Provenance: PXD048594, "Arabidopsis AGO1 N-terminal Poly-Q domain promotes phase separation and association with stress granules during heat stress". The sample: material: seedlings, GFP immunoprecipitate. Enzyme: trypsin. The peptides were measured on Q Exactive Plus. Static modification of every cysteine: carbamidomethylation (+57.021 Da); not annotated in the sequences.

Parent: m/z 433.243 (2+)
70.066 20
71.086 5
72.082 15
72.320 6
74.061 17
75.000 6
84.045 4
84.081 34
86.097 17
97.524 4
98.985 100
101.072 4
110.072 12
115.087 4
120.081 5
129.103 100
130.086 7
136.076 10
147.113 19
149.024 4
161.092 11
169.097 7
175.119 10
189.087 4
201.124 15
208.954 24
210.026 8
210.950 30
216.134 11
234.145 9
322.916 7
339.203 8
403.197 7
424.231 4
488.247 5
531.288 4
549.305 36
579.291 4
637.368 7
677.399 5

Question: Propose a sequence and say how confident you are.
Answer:
* TSKPAFSK (0.99)

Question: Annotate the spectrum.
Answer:
ion	m/z
y1-H2O	129.10
y5	549.31
immonium K-NH3	84.08
immonium P	70.07
y1	147.11
a1	74.06
a2	161.09
y2-H2O	216.13
y2	234.15
y6²⁺	339.20
y1-NH3	130.09
int. PAFS	403.20
y6	677.40
immonium F	120.08
y5-H2O	531.29
b2	189.09

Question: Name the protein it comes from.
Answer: Cyclase-associated protein 1 (CAP1, O65902), residues 306 to 313 (shared; other genes: 2).